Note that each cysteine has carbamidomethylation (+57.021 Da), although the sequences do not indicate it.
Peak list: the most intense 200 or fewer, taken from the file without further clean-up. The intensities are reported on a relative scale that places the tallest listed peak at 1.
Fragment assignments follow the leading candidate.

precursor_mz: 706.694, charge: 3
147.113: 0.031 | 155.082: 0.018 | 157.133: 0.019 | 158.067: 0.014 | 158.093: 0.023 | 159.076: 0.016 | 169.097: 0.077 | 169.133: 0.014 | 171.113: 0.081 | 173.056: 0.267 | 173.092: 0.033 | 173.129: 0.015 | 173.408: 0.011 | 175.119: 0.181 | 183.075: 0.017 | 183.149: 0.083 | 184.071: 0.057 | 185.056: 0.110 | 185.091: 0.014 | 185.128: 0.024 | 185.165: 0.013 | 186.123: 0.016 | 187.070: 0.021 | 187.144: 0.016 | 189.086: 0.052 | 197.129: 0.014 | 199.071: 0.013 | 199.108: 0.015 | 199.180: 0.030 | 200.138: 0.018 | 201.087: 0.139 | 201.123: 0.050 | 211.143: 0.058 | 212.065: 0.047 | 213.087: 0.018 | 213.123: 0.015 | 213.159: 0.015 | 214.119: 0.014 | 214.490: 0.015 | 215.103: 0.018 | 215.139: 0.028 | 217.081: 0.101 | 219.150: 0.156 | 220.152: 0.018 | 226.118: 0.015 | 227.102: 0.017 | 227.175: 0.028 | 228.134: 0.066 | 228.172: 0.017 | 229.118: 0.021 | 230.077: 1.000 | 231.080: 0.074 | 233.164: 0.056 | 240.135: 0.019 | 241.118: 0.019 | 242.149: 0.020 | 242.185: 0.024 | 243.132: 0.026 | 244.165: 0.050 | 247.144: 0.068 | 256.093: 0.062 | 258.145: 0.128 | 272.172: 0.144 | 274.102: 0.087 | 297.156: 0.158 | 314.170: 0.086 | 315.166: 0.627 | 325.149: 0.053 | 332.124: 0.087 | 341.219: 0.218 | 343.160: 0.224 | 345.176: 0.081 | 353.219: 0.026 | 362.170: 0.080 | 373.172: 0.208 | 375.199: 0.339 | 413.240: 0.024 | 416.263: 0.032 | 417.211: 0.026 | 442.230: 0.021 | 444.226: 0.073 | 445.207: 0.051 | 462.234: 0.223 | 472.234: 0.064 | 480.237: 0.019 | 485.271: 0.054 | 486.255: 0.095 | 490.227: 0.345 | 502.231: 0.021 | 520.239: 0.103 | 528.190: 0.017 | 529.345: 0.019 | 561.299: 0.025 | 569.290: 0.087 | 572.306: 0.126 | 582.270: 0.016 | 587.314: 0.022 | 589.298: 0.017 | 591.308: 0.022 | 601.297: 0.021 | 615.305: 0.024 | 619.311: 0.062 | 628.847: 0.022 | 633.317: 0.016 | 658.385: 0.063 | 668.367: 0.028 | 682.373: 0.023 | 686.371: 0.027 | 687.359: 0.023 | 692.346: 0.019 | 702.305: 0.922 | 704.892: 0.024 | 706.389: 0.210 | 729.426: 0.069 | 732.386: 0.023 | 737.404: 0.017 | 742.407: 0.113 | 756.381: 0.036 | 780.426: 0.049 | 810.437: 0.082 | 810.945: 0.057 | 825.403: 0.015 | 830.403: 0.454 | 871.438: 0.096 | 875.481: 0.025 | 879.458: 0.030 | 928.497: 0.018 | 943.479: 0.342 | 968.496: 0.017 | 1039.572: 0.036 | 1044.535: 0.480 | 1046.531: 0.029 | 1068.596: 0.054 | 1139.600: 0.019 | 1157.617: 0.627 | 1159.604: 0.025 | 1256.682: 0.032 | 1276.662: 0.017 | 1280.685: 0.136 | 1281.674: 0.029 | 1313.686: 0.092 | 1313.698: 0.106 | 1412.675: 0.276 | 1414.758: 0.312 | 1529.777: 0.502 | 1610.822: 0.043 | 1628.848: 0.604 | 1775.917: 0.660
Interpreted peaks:
175.12: y1 +R
375.20: y3 +AE
702.31: y6 +PDD
830.40: y7 +K
943.48: y8 +L
1044.54: y9 +T
1157.62: y10 +L
1256.68: y11 +V
628.85: y11++
1313.70: y12 +G
1414.76: y13 +T
1529.78: y14 +D
1775.92: y16 +FV
173.06: b2 +N(deam)G
230.08: b3 +G
343.16: b4 +L
490.23: b5 +F
589.30: b6 +V
1628.85: b16
158.09: y1-NH3
1139.60: y10-H2O
756.38: y14-H2O++
879.46: y16-H2O++
212.07: b3-H2O
325.15: b4-H2O
1610.82: b16-H2O
315.17: a4
462.23: a5
159.08: int. TG
171.11: int. GL
173.09: int. AE-CO
183.08: int. AE-H2O
185.09: int. PD-CO
185.17: int. VL-CO
187.07: int. DA
187.14: int. LT-CO
189.09: int. DT-CO
197.13: int. LT-H2O
199.07: int. DT-H2O
201.09: int. AE
213.09: int. PD
213.16: int. VL
215.10: int. VD
215.14: int. LT
217.08: int. DT
219.15: int. FV-CO
228.13: int. GGL
240.14: int. TGV-H2O
242.19: int. LK
247.14: int. FV
256.09: int. DTG-H2O
258.15: int. TGV
274.10: int. DTG
362.17: int. FVD
373.17: int. VDTG
528.19: int. PDDAE
220.15: int. FV-CO M+1
231.08: b3 M+1
Peptide candidates: {"N(deam)GGLFVDTGVLTLKPDDAER": "90%"}
Mods: deamidation on N1; Molecular formula: C92H148N24O33; Theoretical neutral mass: 2117.0641 Da; Intensity explained: 69%; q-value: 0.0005; Source protein: Urg3 (BJF96_g6093, A0A2J8C0K6); Order taken from the database: N1-G2, P15-D16, A18-E19

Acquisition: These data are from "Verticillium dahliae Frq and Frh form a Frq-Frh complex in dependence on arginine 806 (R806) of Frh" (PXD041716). Origin (species): Verticillium dahliae JR2. Recorded for this sample: strain: JR2; material: mycelium; medium: simulated xylem medium; time: 2 days; extract: GFP pull-down eluate. The proteins underwent trypsin digestion. MS used: Q Exactive HF. Where isotope peaks gave a fragment's charge, it was converted to its singly charged m/z.